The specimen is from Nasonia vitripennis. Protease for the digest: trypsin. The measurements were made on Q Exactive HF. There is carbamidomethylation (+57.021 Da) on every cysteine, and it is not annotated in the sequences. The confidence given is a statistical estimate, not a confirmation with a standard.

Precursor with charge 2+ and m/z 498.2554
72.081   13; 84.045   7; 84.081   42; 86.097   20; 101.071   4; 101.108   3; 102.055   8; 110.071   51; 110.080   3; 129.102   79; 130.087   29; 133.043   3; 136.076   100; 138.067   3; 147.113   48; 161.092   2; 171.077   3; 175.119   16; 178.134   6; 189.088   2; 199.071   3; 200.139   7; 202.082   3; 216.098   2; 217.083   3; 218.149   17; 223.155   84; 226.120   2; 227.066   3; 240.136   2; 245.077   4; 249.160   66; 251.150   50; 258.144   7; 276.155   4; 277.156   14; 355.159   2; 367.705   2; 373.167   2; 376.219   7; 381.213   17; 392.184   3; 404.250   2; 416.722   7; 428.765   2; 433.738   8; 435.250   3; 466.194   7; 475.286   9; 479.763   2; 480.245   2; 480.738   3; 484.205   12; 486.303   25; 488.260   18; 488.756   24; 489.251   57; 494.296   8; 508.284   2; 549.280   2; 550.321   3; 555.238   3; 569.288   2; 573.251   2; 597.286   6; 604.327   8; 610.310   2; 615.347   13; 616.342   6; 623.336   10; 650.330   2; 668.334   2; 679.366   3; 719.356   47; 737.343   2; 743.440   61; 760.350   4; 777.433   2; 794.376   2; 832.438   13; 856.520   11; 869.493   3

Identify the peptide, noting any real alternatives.
YLDEAKEK
Probability correct: 99%

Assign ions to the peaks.
ion	m/z
immonium Y	136.076
y1-H2O	129.102
a2	249.160
parent-H2O^2	489.251
y1	147.113
y6	719.356
immonium K-NH3	84.081
y1-NH3	130.087
immonium L/I	86.097
b2	277.156
y7	832.438
y4	475.286
y5	604.327
immonium E	102.055
y7^2	416.722
y2-H2O	258.144
immonium E-H2O	84.045
y2	276.155
b3	392.184
immonium K	101.108
y3	404.250
Probably co-isolated: HIKEPITR [z=2] - y1 175.119, b2 251.150, y4 486.303, b4 508.284, y5 615.347, y6 743.440, y7 856.520